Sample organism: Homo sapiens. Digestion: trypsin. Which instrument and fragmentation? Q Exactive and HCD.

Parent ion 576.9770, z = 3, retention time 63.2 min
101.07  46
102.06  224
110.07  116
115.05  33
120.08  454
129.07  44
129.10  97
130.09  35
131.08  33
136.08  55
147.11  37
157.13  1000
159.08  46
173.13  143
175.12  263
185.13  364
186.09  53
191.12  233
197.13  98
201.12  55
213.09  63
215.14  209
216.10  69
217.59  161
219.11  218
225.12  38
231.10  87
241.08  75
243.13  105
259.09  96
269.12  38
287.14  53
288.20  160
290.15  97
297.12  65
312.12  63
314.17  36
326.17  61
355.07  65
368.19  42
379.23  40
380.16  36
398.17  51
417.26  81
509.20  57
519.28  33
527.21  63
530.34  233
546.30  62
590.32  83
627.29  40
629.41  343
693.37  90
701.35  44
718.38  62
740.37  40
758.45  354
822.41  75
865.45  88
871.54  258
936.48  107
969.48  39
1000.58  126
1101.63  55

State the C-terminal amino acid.
R (arginine).

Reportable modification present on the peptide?
Yes; a diglycine remnant of ubiquitin on K12.

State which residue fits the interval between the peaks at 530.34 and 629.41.
For a gap of 99.07, the match is valine (V), with residue mass 99.07.

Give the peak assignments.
{"imm(E)": 102.06, "a2": 157.13, "y1": 175.12, "b2": 185.13, "internal AN": 186.09, "internal TE-H2O": 213.09, "internal LE-CO": 215.14, "internal NT": 216.10, "internal LE-H2O": 225.12, "internal TE": 231.10, "internal EE-H2O": 241.08, "internal LE": 243.13, "internal EE": 259.09, "internal ANT-H2O": 269.12, "internal ANT": 287.14, "y2": 288.20, "b3": 314.17, "y3": 530.34, "y4": 629.41, "y5": 758.45, "y6": 871.54, "y7": 1000.58, "y8": 1101.63}

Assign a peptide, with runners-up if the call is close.
1) ALEEANTELEVK[GG]IR (99%)

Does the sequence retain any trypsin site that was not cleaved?
No, none.

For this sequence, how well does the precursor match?
The expected m/z is 576.9757, making the error +2.2 ppm.

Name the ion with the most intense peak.
m/z 157.13 is labelled a2, which refers to the first 2 residues (AL), charge 1+, minus CO.